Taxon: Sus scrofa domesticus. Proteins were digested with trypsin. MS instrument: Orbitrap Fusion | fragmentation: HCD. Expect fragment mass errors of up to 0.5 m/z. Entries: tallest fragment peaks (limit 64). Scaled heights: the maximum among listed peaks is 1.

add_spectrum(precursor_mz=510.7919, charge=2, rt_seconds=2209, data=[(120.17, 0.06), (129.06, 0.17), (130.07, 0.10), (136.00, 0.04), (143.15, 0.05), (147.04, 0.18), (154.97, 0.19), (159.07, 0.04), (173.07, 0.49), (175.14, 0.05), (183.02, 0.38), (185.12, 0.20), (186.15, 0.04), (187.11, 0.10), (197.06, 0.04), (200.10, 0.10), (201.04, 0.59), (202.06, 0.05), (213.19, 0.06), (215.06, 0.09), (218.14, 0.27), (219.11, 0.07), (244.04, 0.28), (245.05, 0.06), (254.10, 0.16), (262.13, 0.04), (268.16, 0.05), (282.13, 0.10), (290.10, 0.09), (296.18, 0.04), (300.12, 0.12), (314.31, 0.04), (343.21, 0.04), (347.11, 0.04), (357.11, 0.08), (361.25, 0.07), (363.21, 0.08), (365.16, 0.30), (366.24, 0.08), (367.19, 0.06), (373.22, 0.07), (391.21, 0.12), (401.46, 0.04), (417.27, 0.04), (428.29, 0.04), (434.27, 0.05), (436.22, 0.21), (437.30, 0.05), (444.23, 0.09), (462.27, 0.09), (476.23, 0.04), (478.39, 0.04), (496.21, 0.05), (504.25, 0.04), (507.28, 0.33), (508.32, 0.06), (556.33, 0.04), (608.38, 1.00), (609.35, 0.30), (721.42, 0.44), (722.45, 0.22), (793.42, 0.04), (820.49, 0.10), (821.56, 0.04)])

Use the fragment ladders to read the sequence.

The 2+ precursor at m/z 510.7919 corresponds to a neutral mass of 1019.569 Da.

y series (read from the C-terminus; start 19.018, water plus a proton):
y1 147.04: +128.02 = K/Q
y2 218.14: +71.10 = A
y3 365.16: +147.02 = F
y4 436.22: +71.06 = A
y5 507.28: +71.06 = A
y6 608.38: +101.10 = T
y7 721.42: +113.04 = L/I
y8 820.49: +99.07 = V
Last y ion to whole peptide (MH+): 200.09 = a mass that would fit A + E, or L/I + S, or T + V

b fragments, read from the N-terminus, starting with one proton (1.007):
b2 201.04: +200.03 = a mass that would fit A + E, or L/I + S, or T + V
b3 300.12: +99.08 = V

Result: [200.03 Da]VLTAAFA(K/Q), incomplete where a mass is shown. L is written for L/I.

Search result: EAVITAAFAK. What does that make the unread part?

Gap 200.03 -> EA (200.080)
The whole peptide comes to 1019.565 Da, against 1019.569 measured.

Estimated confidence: 0.99
Labelled peaks:
| m/z | ion |
|---|---|
| 147.04 | y1 |
| 218.14 | y2 |
| 365.16 | y3 |
| 436.22 | y4 |
| 507.28 | y5 |
| 254.10 | y5++ |
| 608.38 | y6 |
| 721.42 | y7 |
| 361.25 | y7++ |
| 820.49 | y8 |
| 201.04 | b2 |
| 300.12 | b3 |
| 129.06 | y1-H2O |
| 200.10 | y2-H2O |
| 347.11 | y3-H2O |
| 183.02 | b2-H2O |
| 282.13 | b3-H2O |
| 496.21 | b5-H2O |
| 173.07 | a2 |
| 120.17 | F immonium |
| 366.24 | y3 iso1 |
| 437.30 | y4 iso1 |
| 508.32 | y5 iso1 |
| 609.35 | y6 iso1 |
| 722.45 | y7 iso1 |
| 821.56 | y8 iso1 |